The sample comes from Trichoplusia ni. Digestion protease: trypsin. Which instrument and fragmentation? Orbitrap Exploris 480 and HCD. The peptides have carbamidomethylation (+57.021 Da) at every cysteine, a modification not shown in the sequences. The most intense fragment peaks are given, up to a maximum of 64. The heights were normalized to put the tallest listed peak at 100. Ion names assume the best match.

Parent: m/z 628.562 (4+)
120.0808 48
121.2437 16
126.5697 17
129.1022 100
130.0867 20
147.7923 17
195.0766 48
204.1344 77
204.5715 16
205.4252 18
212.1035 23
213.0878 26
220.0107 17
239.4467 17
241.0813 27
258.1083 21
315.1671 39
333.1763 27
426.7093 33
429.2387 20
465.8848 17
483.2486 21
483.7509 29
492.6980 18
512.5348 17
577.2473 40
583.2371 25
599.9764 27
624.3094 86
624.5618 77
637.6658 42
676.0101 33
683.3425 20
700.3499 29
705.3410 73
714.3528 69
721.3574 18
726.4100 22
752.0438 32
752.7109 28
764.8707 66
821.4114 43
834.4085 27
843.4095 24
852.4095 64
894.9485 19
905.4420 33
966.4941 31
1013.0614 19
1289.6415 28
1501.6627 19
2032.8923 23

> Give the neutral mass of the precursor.
2510.219 Da, which is the difference m/z − 1.00728 multiplied by 4.

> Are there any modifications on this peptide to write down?
No, nothing to report.

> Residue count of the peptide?
Residues: 21.

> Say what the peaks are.
mz,ion
204.1344,y_2 +GK
333.1763,y_3 +E
577.2473,y_5 +ED
705.3410,y_6 +K
852.4095,y_7 +F
426.7093,y_7^2
483.2486,y_8^2 +L
764.8707,y_13^2
599.9764,y_15^3 +LR
637.6658,y_16^3 +I
676.0101,y_17^3 +D
714.3528,y_18^3 +D
752.0438,y_19^3 +L
258.1083,b_2 +QE
129.1022,y_1-18
130.0867,y_1-17
315.1671,y_3-18
834.4085,y_7-18
241.0813,b_2-17
583.2371,b_5-18
966.4941,b_8-17
483.7509,b_8-17^2
700.3499,b_12-18^2
821.4114,b_14-18^2
894.9485,b_15-18^2
624.3094,precursor-17^4
120.0808,F immonium
624.5618,precursor-17^4 13C

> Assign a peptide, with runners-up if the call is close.
QELDDILRFGTEELFKEDEGK, probability 99%

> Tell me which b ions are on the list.
b2.